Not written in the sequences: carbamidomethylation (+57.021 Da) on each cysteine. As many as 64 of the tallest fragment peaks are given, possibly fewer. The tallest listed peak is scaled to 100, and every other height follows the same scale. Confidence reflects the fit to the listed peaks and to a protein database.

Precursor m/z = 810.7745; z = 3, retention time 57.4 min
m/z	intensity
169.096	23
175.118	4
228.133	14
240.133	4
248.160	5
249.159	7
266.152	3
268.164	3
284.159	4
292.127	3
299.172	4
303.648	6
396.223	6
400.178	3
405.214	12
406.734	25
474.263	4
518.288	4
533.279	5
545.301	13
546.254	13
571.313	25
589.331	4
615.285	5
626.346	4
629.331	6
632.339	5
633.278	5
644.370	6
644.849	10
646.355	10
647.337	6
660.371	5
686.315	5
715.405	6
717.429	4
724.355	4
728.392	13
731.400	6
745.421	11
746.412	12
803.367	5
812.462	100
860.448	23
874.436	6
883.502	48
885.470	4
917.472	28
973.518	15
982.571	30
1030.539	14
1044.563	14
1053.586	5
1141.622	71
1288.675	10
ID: LNASFIVPSVFDSAVAPAVAEAVR
Certainty: 99%
Competing matches: n/a
PTMs: none; Formula: C111H176N28O33; Monoisotopic mass: 2429.2955 Da; Mass error: +2.6 ppm; Matched intensity: 52%; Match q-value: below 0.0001; From protein: Malic enzyme (RAM_43745, A0A9R0UDR4); Position in protein: 432-455; Species: Amycolatopsis mediterranei; Order taken from the database: L1-N2, S4-F5, P8-S13, E21-V23
Peaks accounted for: 169.10 int. AP, 175.12 y1+, 228.13 b2+, 240.13 int. APA, 268.16 int. VAP, 284.16 int. VPS, 299.17 b3+, 406.73 y8++, 474.26 y4+, 533.28 b5+, 545.30 y5+, 546.25 int. PSVFD, 629.33 b6-NH3+, 644.37 y6+, 646.36 b6+, 715.41 y7+, 717.43 a7+, 728.39 b7-NH3+, 745.42 b7+, 812.46 y8+, 883.50 y9+, 982.57 y10+, 1053.59 y11+
Another precursor seems to contribute: LYQLAAAGELLFPAINVNDAVTK, 3+, precursor 811.11. Ions: 248.16 y2+, 405.21 b3+, 589.33 b5+, 647.34 y6+, 660.37 b6+, 860.45 y8+, 917.47 b9+, 1044.56 y10+, 1141.62 y11+

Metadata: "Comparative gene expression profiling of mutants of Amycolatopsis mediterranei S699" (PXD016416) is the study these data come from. Material from Amycolatopsis mediterranei S699 was analysed. Cells lysed in SDS/DTT buffer with heat-freeze cycles and bead beating, acetone/TCA precipitation, trypsin digestion (in-solution or in-gel), nanoLC C18 reversed-phase with data-dependent MS/MS on an Orbitrap. The sample: material: cells. The protease here was trypsin. Data were collected on Q Exactive.